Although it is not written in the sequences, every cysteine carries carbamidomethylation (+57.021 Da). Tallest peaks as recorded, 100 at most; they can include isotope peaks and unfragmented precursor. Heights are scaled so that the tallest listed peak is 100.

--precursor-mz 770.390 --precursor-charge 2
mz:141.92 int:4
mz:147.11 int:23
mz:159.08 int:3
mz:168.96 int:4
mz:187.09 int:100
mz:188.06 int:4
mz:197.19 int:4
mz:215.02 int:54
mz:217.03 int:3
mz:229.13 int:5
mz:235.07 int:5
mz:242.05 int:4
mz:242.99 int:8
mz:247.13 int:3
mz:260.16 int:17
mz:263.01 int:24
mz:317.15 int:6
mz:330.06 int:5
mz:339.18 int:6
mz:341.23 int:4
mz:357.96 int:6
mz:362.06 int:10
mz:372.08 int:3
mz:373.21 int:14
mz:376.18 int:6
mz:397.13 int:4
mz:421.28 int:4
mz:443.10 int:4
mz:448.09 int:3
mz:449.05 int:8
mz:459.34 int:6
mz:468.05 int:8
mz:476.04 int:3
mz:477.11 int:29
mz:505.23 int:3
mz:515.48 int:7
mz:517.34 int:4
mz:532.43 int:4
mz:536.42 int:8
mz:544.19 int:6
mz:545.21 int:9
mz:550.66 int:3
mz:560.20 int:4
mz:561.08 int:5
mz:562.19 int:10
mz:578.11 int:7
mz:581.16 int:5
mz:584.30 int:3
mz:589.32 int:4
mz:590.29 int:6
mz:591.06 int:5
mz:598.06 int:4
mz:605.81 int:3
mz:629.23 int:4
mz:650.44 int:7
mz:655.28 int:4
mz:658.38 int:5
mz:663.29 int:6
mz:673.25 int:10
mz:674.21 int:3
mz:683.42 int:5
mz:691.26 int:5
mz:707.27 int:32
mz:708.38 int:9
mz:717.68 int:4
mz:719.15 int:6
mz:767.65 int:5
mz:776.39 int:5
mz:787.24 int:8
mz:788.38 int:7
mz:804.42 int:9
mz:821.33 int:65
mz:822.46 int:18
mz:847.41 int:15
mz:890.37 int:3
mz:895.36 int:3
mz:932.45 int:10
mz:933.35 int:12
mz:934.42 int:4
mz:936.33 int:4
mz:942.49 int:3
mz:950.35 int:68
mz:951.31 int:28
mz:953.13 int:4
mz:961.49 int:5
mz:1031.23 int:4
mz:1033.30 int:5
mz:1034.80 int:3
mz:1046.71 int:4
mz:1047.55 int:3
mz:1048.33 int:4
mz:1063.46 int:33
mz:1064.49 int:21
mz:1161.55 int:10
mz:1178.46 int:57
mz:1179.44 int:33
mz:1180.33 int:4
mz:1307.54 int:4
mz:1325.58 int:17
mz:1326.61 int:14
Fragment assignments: 147.11 y1, 260.16 y2, 373.21 y3, 650.44 y5, 707.27 y6, 821.33 y7, 950.35 y8, 1063.46 y9, 1178.46 y10, 1325.58 y11, 663.29 y11^2, 215.02 b2, 362.06 b3, 477.11 b4, 590.29 b5, 719.15 b6, 890.37 b8, 242.05 y2-H2O, 242.99 y2-NH3, 804.42 y7-NH3, 932.45 y8-H2O, 933.35 y8-NH3, 1161.55 y10-NH3, 1307.54 y11-H2O, 187.09 a2, 449.05 a4, 562.19 a5, 691.26 a6, 708.38 y6 iso1, 822.46 y7 iso1, 934.42 y8-NH3 iso1, 951.31 y8 iso1, 1064.49 y9 iso1, 1179.44 y10 iso1, 1326.61 y11 iso1
Best match: DVFDLENGNYLLK
Chance of being right: 0.99
PTMs: none
Chemical formula: C70H106N16O23
Monoisotopic mass: 1538.7617 Da
Matched intensity: 69%
Bonds covered: 10 of 12
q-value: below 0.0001
Organism: Filifactor alocis
Neutral mass: 1538.765 Da
Residues whose order the peaks leave open: D1-V2, N9-Y10

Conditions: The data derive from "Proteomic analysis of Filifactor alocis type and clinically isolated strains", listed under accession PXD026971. The biological source of the sample is Filifactor alocis. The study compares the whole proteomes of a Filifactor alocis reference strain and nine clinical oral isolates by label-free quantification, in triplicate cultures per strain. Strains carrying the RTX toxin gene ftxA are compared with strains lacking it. Recorded for this sample: material: cells; medium: fastidious anaerobe agar; time: 3 days; extract: tryptic digest (PreOmics iST). Digestion: trypsin. Tandem mass spectra were obtained on Orbitrap Fusion by means of HCD fragmentation. Low-resolution MS/MS; allow 0.5 m/z on fragment masses.